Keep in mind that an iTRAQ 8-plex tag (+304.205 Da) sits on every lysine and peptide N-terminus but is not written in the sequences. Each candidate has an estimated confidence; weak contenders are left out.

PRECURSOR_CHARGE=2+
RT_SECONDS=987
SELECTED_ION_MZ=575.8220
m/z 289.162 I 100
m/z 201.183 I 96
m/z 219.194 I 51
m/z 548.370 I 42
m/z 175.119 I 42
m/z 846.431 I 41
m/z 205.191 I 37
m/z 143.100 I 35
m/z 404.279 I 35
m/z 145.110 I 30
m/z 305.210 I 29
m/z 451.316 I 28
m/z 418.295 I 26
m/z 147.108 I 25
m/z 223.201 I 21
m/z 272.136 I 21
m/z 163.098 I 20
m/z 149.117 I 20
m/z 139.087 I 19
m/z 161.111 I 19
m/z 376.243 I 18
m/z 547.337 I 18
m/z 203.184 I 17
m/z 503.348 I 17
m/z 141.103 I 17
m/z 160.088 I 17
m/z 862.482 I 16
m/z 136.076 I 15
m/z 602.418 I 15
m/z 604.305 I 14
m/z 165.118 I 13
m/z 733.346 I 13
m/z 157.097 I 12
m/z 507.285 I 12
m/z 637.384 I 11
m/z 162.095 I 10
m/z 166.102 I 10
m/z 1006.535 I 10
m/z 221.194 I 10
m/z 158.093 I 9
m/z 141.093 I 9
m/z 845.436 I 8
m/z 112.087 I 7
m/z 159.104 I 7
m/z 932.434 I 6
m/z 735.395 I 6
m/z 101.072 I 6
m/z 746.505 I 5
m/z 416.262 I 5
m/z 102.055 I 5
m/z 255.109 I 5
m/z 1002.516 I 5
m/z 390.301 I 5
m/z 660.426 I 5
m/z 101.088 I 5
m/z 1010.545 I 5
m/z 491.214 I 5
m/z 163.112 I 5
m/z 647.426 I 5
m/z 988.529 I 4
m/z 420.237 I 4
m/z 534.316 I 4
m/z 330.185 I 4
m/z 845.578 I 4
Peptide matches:
1. LELSDNR [probable, 95%]
Mods: only the fixed ones
Calculated mass: 1149.6297 Da
Precursor mass error: -0.2 ppm
Bonds covered: 5 of 6
Observed mass: 1149.629 Da
Order not shown by the fragments: S4-D5
Assignments:
y1	175.119
y2	289.162
y4	491.214
y5	604.305
y6	733.346
b1	418.295
b2	547.337
b3	660.426
b5	862.482
y1-NH3	158.093
y2-NH3	272.136
a1	390.301
imm. E	102.055
imm. R-NH3	112.087
tag ion	305.210

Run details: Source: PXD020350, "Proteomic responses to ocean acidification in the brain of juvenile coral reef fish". Taxonomy: Acanthochromis polyacanthus. Conditions of this sample: material: whole brain; time: juvenile, 5 weeks old; extract: protein, tryptic peptides, SCX fractionated; mixed channels: control and elevated CO2 (short-term, long-term, inter-generational) for sensitive and tolerant parental phenotypes. For digestion, trypsin was used. Data were collected on Q Exactive HF.